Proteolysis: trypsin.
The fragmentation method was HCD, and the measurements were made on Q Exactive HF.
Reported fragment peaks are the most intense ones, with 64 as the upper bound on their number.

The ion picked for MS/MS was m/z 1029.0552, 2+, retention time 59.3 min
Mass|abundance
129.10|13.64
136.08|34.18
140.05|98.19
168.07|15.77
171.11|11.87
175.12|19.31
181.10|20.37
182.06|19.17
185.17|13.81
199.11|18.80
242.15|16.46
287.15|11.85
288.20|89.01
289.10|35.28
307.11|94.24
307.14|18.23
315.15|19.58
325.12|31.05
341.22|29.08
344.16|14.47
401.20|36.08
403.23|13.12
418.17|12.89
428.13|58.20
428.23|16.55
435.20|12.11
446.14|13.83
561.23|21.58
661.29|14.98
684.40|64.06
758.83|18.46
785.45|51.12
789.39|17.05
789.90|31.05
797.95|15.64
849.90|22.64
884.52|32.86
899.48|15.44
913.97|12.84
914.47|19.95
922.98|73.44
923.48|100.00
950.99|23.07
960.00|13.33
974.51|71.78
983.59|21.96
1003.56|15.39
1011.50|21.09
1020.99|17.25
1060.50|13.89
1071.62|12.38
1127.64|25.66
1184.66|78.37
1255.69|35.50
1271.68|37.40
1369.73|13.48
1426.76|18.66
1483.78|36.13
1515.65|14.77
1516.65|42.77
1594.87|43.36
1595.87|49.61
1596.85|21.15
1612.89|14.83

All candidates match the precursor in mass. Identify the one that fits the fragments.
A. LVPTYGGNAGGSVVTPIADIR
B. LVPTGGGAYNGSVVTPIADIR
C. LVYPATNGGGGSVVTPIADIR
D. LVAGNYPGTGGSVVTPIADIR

A fits best.

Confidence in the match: 0.99
Marked peaks:
y1	175.12
y2	288.20
y3	403.23
y6	684.40
y7	785.45
y8	884.52
y9	983.59
y11	1127.64
y12	1184.66
y13	1255.69
y14	1369.73
y15	1426.76
y16	1483.78
y19²⁺	922.98
y19-H2O²⁺	913.97
y19-NH3²⁺	914.47
a2	185.17
imm(Y)	136.08
y19²⁺ 13C	923.48